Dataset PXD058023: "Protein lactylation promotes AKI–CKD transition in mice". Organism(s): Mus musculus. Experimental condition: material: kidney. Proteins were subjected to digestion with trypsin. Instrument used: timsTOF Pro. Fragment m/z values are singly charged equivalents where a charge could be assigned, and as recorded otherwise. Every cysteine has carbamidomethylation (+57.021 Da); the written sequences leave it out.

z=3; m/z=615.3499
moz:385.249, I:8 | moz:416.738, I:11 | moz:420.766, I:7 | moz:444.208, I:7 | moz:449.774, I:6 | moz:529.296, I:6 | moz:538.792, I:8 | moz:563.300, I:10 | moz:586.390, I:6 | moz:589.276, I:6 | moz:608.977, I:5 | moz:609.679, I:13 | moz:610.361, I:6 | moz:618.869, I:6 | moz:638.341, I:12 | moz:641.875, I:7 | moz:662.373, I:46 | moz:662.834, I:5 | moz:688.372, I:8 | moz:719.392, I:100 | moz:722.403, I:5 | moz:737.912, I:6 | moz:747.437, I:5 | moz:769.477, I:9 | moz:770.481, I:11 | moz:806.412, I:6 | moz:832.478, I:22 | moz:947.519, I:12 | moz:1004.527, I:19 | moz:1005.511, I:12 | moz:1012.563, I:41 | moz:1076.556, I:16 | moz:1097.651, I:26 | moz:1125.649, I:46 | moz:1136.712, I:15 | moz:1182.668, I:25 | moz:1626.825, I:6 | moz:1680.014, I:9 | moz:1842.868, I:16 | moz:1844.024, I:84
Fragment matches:
| m/z | ion |
|---|---|
| 385.249 | b6++ |
| 416.738 | y8++ |
| 420.766 | b7++ |
| 444.208 | internal K(+72.02)AGD |
| 563.300 | y5 |
| 609.679 | prec-NH3+++ |
| 638.341 | y12++ |
| 662.373 | y6 |
| 719.392 | y7 |
| 769.477 | b6 |
| 832.478 | y8 |
| 947.519 | y9 |
| 1004.527 | y10 |
| 1012.563 | b9 |
| 1097.651 | a10 |
| 1125.649 | b10 |
| 1182.668 | b11 |
| 1844.024 | prec |
Candidate: KIEVVK(+72.02)AGDLGVDLTSK (prob. 0.90)
Calculated monoisotopic mass: 1843.0302 Da | Share of listed intensity explained: 74% | Cleavages seen: 8 of 16 | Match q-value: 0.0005 | Protein match: Electron transfer flavoprotein subunit beta (Etfb, Q9DCW4)